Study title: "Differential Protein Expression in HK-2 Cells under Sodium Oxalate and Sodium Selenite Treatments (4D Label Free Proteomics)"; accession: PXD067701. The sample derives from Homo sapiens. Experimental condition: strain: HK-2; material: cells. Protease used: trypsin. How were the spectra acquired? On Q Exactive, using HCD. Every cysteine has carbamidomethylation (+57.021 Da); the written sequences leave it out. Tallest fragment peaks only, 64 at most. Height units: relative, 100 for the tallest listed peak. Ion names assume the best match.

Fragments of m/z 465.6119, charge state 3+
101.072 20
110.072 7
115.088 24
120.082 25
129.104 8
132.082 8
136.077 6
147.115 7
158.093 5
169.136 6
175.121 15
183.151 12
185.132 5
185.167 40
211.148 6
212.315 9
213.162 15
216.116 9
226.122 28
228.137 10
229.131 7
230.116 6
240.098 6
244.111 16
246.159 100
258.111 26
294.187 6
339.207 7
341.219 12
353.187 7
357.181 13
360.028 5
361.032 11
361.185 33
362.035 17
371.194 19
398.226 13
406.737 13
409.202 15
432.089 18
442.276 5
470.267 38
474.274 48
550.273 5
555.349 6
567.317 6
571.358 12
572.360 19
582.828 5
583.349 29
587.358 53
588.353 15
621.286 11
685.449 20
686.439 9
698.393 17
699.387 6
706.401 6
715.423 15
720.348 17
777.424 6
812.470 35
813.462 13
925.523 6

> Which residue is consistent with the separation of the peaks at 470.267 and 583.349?
The separation is 113.082, consistent with leucine or isoleucine (L/I) at residue mass 113.084.

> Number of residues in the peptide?
The peptide has 12 residues.

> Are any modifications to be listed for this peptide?
Modifications to report: none.

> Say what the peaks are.
101.07 (Imm-Q); 158.09 (y1-17); 175.12 (y1); 183.15 (internal-LP-28); 185.17 (a2); 211.15 (internal-LP); 213.16 (b2); 226.12 (internal-PQ); 228.14 (internal-VQ); 229.13 (y2-17); 230.12 (internal-QE-28); 240.10 (internal-QE-18); 246.16 (y2); 258.11 (internal-QE); 294.19 (y5(2+)); 339.21 (internal-LPQ); 341.22 (b3); 353.19 (internal-QEL-18); 357.18 (internal-VQE); 361.19 (y3); 371.19 (internal-QEL); 398.23 (y7-17(2+)); 406.74 (y7(2+)); 470.27 (b4); 474.27 (y4); 567.32 (internal-PQLLD); 582.83 (y10-18(2+)); 583.35 (b5); 587.36 (y5); 698.39 (y6-17); 715.42 (y6); 812.47 (y7)

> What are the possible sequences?
IVQELPQLLDAR (prob. 0.99)

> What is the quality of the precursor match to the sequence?
Compared with the calculated m/z (465.6049), the error amounts to +15.0 ppm.

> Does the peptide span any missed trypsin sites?
No, none.

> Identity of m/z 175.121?
m/z 175.121 is due to y1, that is, the last residue (R), charge 1+.

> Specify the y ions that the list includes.
y1, y2, y3, y4, y5, y6 and y7.